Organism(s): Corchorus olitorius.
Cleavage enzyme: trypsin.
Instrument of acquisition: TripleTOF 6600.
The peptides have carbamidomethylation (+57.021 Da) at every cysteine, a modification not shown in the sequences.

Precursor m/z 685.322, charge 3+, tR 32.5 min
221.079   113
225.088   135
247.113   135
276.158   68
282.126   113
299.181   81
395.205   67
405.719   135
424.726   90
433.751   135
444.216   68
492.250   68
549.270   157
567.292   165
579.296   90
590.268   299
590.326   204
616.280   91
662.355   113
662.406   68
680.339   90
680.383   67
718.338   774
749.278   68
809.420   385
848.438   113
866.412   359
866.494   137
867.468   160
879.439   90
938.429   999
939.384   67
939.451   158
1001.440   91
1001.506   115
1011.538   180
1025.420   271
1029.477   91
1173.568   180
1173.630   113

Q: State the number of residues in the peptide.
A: Residues: 20.

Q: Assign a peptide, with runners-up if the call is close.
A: SHGLATLEGYSGYGAEQGEK
P(correct): 99%

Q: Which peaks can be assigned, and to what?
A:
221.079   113 none
225.088   135 none
247.113   135 none
276.158   68 y2
282.126   113 b3
299.181   81 none
395.205   67 b4
405.719   135 none
424.726   90 b9-H2O^2+
433.751   135 none
444.216   68 y4-NH3
492.250   68 none
549.270   157 b6-H2O
567.292   165 b6
579.296   90 none
590.268   299 y5
590.326   204 none
616.280   91 none
662.355   113 b7-H2O
662.406   68 none
680.339   90 none
680.383   67 b7
718.338   774 y7
749.278   68 none
809.420   385 b8
848.438   113 b9-H2O
866.412   359 b9
866.494   137 none
867.468   160 none
879.439   90 none
938.429   999 y9
939.384   67 none
939.451   158 none
1001.440   91 none
1001.506   115 a10
1011.538   180 none
1025.420   271 y10
1029.477   91 b10
1173.568   180 b12
1173.630   113 none

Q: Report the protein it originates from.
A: Aminotransferase, class I/classII (COLO4_17825, A0A1R3JBC4), residues 118 to 137.